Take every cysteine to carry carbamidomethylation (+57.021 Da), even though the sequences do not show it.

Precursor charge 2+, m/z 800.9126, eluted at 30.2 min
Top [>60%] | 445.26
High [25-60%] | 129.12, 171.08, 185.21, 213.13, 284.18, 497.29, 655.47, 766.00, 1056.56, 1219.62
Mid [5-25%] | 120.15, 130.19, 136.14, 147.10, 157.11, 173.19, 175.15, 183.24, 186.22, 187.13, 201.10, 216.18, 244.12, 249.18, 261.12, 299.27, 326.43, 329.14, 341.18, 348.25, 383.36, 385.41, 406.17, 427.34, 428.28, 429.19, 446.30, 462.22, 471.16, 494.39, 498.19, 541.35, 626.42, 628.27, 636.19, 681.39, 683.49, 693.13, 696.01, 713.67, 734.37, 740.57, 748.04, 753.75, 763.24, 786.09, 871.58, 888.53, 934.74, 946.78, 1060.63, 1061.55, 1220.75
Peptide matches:
- IVSQICNMPIPSNK - firm
Modified residues: only the fixed ones | Molecular formula: C68H117N19O21S2 | Monoisotopic mass: 1599.8113 Da | Error: -0.4 ppm | Explained intensity: 32% | Backbone bonds with an ion: 8 of 13 | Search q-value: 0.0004 | Source protein: 2-isopropylmalate synthase (leuA, Q9ZEY8) | Residues: 272-285 | Measured neutral mass: 1599.811 Da | Residues the ladder does not order: I1-V2, S3-Q4, C6-M8, P9-I10
Fragment matches: 129.12 y1-H2O | 147.10 y1 | 185.21 a2 | 213.13 b2 | 244.12 y2-NH3 | 261.12 y2 | 348.25 y3 | 428.28 b4 | 445.26 y4 | 446.30 y4 M+1 | 541.35 b5 | 655.47 y6 | 1060.63 y9

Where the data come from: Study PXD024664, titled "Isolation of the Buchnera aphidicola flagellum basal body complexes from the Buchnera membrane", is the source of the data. Sample source (organism): Buchnera aphidicola str. APS (Acyrthosiphon pisum). The sample: strain: APS (symbiont of Acyrthosiphon pisum); material: Buchnera cells isolated from pea aphids; host: Acyrthosiphon pisum line LSR1, 4th instar. The proteins underwent trypsin digestion. MS/MS acquired on Orbitrap Fusion. Fragments were measured at unit resolution, so match them within 0.5 m/z.